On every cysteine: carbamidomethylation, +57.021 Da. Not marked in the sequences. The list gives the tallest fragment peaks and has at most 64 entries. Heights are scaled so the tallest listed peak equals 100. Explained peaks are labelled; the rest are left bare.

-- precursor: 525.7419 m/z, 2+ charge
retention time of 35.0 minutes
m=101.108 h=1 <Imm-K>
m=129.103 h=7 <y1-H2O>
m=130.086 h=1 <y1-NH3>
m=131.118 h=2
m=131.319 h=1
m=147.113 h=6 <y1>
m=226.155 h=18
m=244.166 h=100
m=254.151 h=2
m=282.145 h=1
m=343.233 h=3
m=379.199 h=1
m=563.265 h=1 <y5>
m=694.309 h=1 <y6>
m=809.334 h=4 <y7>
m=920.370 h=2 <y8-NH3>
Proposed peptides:
  LQDMSAEEK (very likely)
Elemental formula: C42H71N11O18S | Share of listed intensity explained: 15% | Cleavages seen: 4 of 8 | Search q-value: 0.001 | Order taken from the database: L1-Q2, S5-E8

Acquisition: Recorded for this sample: organism: Gallus gallus; fraction: high-pH fraction 7. Proteins were cut into peptides with trypsin. Instrument: Q Exactive, HCD.